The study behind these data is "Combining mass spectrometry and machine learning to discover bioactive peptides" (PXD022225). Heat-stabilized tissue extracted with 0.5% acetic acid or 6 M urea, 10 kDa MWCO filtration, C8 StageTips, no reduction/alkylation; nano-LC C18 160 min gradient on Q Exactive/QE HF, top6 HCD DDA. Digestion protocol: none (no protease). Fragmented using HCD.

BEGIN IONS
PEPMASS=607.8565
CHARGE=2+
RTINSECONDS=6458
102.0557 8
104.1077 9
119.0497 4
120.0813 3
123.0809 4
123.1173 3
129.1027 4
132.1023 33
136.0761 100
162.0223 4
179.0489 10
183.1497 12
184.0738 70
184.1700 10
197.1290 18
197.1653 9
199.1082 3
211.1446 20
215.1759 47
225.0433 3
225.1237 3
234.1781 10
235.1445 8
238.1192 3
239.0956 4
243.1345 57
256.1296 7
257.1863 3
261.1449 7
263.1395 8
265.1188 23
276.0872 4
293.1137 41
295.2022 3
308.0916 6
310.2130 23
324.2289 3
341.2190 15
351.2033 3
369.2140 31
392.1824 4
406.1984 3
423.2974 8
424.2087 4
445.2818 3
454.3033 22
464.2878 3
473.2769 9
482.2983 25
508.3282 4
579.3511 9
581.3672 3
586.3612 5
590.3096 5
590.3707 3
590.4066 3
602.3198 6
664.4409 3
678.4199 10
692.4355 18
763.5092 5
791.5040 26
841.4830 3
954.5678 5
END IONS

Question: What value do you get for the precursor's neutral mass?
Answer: Taking the proton mass 1.00728 off the m/z and then multiplying by 2 gives 1213.698 Da.

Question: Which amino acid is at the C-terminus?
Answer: Leucine or isoleucine, L/I.

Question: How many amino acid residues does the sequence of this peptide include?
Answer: It contains 11 residues.

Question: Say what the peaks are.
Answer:
132.10  y(1)
261.14  y(2)
424.21  y(3)
211.14  b(2)
369.21  b(4)
482.30  b(5)
579.35  b(6)
692.44  b(7)
791.50  b(8)
954.57  b(9)
243.13  y(2)-H2O
406.20  y(3)-H2O
351.20  b(4)-H2O
464.29  b(5)-H2O
183.15  a(2)
341.22  a(4)
454.30  a(5)
664.44  a(7)
763.51  a(8)
199.11  internal PT
235.14  internal VY-CO
238.12  internal PTG-H2O
256.13  internal PTG
263.14  internal VY
265.12  internal YE-CO
293.11  internal YE
310.21  internal PIV
324.23  internal IPI
392.18  internal VYE
423.30  internal IPIV
473.28  internal PIVY
602.32  internal PIVYE
102.06  imm E
136.08  imm Y

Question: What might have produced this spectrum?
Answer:
1. LPTGIPIVYEL - confident

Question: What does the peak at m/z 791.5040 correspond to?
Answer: The signal at m/z 791.5040 corresponds to b(8), namely the first 8 residues (LPTGIPIV), charge 1+.

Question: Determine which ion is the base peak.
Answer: m/z: 136.0761 | Ion: imm Y | Description: the immonium ion of tyrosine

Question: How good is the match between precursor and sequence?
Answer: We calculate m/z 607.8552, so the error is +2.2 ppm.

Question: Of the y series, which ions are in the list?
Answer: y1, y2 and y3.